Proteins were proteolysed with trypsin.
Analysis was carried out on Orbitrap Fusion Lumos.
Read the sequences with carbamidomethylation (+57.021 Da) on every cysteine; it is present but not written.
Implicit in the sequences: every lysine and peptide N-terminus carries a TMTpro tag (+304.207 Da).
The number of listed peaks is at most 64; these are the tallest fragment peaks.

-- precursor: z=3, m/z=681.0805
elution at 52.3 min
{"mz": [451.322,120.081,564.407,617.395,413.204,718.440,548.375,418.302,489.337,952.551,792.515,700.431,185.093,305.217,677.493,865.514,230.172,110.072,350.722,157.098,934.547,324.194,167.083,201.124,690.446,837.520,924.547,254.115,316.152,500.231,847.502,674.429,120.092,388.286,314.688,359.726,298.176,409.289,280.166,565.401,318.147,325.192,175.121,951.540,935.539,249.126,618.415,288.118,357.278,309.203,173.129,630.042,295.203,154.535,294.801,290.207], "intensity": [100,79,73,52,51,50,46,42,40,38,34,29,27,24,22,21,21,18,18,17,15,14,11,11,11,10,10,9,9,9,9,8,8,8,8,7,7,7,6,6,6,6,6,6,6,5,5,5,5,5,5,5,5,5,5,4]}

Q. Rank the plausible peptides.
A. LAQTFSPSIDILK (prob. 99%)

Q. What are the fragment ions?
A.
120.081,imm(F)
157.098,internal SP-CO
167.083,internal SP-H2O
173.129,internal SI-CO
185.093,internal SP
201.124,internal SI
249.126,internal TF
280.166,internal PSI-H2O
298.176,internal PSI
305.217,whole tag
316.152,internal SID
413.204,internal PSID
418.302,b_1
451.322,y_1
489.337,b_2
564.407,y_2
617.395,b_3
677.493,y_3
690.446,a_4
700.431,b_4-H2O
718.440,b_4
792.515,y_4
837.520,a_5
847.502,b_5-H2O
865.514,b_5
924.547,a_6
934.547,b_6-H2O
952.551,b_6

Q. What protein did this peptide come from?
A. Threonine synthase-like 1 (Thnsl1, Q8BH55), residues 556 to 568.